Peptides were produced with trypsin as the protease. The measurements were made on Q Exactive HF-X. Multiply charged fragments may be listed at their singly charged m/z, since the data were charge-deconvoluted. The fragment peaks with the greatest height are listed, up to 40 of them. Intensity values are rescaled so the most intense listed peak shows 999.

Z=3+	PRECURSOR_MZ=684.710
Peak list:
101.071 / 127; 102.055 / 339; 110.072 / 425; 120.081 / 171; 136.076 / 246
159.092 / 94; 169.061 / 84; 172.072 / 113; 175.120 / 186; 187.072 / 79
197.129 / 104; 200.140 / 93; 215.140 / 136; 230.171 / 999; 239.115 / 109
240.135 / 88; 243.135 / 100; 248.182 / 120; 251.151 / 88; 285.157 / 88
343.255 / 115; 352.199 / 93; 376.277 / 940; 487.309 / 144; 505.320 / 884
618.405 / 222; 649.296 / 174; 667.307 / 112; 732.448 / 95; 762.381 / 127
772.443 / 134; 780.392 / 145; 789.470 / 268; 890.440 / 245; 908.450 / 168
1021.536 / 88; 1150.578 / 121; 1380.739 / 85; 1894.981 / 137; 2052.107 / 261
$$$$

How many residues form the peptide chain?
The peptide has 16 residues.

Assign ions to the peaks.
[(376.277, "y1"), (505.320, "y2"), (618.405, "y3"), (732.448, "y4"), (789.470, "y5"), (187.072, "b2"), (667.307, "b6"), (780.392, "b7"), (908.450, "b8"), (1021.536, "b9"), (1150.578, "b10"), (487.309, "y2-18"), (772.443, "y5-17"), (169.061, "b2-18"), (649.296, "b6-18"), (762.381, "b7-18"), (890.440, "b8-18"), (102.055, "a1"), (172.072, "internal GN"), (197.129, "internal IT-18"), (215.140, "internal IT"), (239.115, "internal TH"), (243.135, "internal EI"), (251.151, "internal HL"), (285.157, "internal IGN"), (352.199, "internal ITH"), (101.071, "Imm-Q"), (110.072, "Imm-H"), (230.171, "intact tag")]

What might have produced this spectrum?
1. EGEITHLQLEIGNLEK(tmt) (prob. 0.99)